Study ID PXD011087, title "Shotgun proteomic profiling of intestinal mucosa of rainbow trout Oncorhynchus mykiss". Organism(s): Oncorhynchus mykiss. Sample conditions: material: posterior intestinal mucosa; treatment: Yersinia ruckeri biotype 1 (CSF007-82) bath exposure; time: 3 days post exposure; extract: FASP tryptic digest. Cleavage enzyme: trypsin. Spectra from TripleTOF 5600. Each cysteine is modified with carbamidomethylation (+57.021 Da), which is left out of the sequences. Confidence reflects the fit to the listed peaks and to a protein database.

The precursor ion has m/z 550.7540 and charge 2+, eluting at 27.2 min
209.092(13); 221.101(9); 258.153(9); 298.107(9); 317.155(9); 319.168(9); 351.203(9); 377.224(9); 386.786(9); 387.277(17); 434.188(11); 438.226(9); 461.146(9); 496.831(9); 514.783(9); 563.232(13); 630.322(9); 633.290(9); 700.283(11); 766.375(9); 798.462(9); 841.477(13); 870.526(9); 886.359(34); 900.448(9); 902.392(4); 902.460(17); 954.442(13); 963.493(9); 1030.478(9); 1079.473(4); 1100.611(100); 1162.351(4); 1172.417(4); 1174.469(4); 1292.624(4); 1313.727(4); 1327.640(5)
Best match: LTWHEDGDK
Estimated probability: 0.99
PTMs: none; Formula: C48H69N13O17; Calculated mass: 1099.4934 Da; Precursor mass error: +0.0 ppm; Share of listed intensity explained: 15%; Bond coverage: 4 of 8; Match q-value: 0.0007; Precursor neutral mass: 1099.493 Da; Order taken from the database: L1-T2, D6-K9
Peak assignments:
209.092(13) ?; 221.101(9) ?; 258.153(9) ?; 298.107(9) ?; 317.155(9) ?; 319.168(9) ?; 351.203(9) ?; 377.224(9) ?; 386.786(9) ?; 387.277(17) ?; 434.188(11) y4; 438.226(9) ?; 461.146(9) ?; 496.831(9) ?; 514.783(9) ?; 563.232(13) y5; 630.322(9) ?; 633.290(9) ?; 700.283(11) y6; 766.375(9) ?; 798.462(9) ?; 841.477(13) ?; 870.526(9) ?; 886.359(34) y7; 900.448(9) ?; 902.392(4) ?; 902.460(17) ?; 954.442(13) ?; 963.493(9) ?; 1030.478(9) ?; 1079.473(4) ?; 1100.611(100) ?; 1162.351(4) ?; 1172.417(4) ?; 1174.469(4) ?; 1292.624(4) ?; 1313.727(4) ?; 1327.640(5) ?